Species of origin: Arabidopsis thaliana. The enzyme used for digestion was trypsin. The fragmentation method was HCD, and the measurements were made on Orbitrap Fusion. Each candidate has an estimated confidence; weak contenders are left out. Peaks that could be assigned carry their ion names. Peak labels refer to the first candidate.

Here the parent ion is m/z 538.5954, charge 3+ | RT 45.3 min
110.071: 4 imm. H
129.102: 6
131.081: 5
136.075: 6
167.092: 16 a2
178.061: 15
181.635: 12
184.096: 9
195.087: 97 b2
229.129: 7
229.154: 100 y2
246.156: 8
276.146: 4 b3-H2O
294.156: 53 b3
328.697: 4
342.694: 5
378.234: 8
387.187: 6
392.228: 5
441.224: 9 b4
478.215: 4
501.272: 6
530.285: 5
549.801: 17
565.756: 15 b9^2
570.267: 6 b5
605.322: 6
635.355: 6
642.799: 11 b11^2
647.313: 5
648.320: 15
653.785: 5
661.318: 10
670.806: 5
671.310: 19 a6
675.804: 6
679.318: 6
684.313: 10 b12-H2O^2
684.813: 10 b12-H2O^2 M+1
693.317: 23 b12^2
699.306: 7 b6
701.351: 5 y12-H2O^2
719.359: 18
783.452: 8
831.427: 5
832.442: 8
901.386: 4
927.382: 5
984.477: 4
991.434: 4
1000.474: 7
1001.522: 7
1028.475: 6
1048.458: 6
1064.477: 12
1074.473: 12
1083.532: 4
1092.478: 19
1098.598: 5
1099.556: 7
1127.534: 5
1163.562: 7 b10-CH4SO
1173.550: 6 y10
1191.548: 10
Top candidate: GHVFEEM[+15.9949]QRPGTPL [0.98]
Modifications: oxidation on M7
Formula: C70H108N20O22S
Precursor error: -1.5 ppm
Matched intensity: 54%
Backbone bonds with an ion: 8 of 13
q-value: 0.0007
Observed mass: 1612.764 Da
Termini: one end was not made by the enzyme